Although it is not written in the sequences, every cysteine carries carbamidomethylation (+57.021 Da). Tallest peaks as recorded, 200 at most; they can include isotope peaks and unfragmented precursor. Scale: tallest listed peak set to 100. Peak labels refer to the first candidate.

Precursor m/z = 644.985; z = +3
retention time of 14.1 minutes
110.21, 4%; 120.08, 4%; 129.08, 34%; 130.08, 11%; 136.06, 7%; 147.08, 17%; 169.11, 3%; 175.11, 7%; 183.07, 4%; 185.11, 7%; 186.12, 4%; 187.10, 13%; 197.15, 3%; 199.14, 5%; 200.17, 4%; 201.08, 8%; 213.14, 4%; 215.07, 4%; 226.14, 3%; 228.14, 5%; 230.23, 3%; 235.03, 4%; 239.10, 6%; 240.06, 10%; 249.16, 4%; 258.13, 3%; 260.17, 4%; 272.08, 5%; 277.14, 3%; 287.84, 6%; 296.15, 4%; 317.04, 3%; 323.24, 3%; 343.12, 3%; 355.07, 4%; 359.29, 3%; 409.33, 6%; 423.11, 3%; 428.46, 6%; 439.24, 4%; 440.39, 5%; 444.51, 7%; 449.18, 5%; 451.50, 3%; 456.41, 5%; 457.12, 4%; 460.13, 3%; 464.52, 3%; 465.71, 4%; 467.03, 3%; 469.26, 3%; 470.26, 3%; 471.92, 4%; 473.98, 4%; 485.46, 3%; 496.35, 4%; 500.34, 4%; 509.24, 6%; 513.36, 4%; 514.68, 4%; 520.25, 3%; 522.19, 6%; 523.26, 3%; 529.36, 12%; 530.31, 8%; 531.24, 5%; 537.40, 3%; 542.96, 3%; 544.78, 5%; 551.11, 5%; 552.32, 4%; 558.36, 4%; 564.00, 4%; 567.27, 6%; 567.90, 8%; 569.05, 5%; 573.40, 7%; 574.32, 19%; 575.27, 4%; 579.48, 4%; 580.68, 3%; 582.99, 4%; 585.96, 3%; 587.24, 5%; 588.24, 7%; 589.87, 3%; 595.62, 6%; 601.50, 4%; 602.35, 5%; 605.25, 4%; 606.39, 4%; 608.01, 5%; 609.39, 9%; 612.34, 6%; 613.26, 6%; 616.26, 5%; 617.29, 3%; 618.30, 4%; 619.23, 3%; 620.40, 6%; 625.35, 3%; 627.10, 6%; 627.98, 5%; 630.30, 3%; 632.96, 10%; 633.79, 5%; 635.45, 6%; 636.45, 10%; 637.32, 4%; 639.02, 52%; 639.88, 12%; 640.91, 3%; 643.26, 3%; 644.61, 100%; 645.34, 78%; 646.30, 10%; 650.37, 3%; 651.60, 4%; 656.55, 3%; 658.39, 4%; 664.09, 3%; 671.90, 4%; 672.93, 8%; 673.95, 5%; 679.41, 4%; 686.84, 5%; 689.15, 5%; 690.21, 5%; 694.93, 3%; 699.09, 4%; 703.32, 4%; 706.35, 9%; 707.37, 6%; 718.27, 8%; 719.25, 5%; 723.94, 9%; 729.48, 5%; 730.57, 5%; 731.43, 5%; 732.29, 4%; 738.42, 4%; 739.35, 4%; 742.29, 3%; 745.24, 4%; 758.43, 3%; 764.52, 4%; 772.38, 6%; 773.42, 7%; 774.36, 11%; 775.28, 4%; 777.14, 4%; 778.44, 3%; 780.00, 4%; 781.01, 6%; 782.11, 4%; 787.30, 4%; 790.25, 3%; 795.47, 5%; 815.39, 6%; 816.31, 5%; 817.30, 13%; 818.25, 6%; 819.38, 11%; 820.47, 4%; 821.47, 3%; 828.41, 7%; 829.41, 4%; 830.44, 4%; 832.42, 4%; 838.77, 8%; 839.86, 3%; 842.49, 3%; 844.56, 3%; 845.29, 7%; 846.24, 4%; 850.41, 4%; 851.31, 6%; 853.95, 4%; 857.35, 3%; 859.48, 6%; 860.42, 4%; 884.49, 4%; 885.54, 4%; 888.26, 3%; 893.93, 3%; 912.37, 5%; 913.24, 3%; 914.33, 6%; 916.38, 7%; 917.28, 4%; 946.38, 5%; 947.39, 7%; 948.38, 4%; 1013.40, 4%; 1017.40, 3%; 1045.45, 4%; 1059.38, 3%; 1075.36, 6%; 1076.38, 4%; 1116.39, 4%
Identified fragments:
mz,ion
175.11,y1+
574.32,y5+
774.36,y7+
845.29,y8+
916.38,y9+
1045.45,y10+
706.35,y14++
819.38,y16++
296.15,b2+
522.19,b4+
718.27,b6+
817.30,b7+
409.33,b7++
1017.40,b9+
509.24,b9++
544.78,b10++
772.38,b15++
620.40,b6-H3PO4+
639.02,parent-H2O+++
575.27,y5+ 13C
775.28,y7+ 13C
818.25,b7+ 13C
846.24,y8+ 13C
917.28,y9+ 13C
Peptide: KS[Phospho]PEPVVAEAAEAPSSKR
Conf.: 0.95
Mods: phosphorylation on S2 | Formula: C79H134N23O31P | Calculated mass: 1931.9354 Da | Intensity explained: 17% | Bonds covered: 11 of 17 | Protein match: Cleavage and polyadenylation specificity factor subunit 6 (Cpsf6, Q9VSH4) | Residues: 595-612 | Order not shown by the fragments: K1-S2, P3-E4, P5-V6, E12-A13, P14-S15, S16-K17

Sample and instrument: The study's record names Drosophila melanogaster and Homo sapiens. Conditions of this sample: strain: S2. Proteins were cut into peptides with trypsin. Analysis was carried out on Orbitrap Fusion. Fragments were measured at unit resolution, so match them within 0.5 m/z.